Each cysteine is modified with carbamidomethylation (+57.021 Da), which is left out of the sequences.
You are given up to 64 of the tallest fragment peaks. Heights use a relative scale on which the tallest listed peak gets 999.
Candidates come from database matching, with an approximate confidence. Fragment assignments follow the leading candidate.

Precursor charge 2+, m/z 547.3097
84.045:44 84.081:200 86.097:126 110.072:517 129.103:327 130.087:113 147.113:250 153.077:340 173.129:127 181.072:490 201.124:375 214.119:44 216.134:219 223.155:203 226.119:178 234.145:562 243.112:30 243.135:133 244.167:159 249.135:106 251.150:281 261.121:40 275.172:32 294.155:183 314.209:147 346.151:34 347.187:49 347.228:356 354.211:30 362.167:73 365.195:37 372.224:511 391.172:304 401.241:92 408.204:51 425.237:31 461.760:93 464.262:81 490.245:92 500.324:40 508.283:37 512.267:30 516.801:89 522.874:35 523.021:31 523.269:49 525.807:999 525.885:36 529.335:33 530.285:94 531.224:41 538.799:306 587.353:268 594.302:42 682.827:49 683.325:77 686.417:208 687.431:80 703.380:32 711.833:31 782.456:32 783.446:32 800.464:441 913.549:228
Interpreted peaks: y1 (147.113) | y2 (275.172) | y3 (372.224) | y4 (500.324) | y5 (587.353) | y6 (686.417) | y7 (800.464) | y8 (913.549) | b1 (181.072) | b2 (294.155) | b3 (408.204) | b5 (594.302) | y1-H2O (129.103) | y1-NH3 (130.087) | y7-H2O (782.456) | y7-NH3 (783.446) | b3-NH3 (391.172) | b4-NH3 (490.245) | a1 (153.077) | prec-NH3²⁺ (538.799) | internal NV (214.119) | internal SK (216.134) | internal PQ (226.119) | Imm-Q-NH3 (84.045) | Imm-K-NH3 (84.081) | Imm-L/I (86.097) | Imm-H (110.072)
Top hit: [Carbamyl]-HLNVSKPQK, 99%
Calculated monoisotopic mass: 1092.6040 Da
Precursor error: +0.8 ppm
Share of listed intensity explained: 54%
Backbone bonds with an ion: 8 of 8
From protein: AT-rich interactive domain-containing protein 4A (ARID4A, P29374)
Organism: Homo sapiens
Observed mass: 1092.605 Da

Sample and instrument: Sample source (organism): Homo sapiens. Experimental condition: strain: U2OS; treatment: untreated; time: 0 h; extract: His10-SUMO-2 conjugate purification (denaturing). The proteins had been digested by trypsin. For these spectra the fragmentation method was HCD.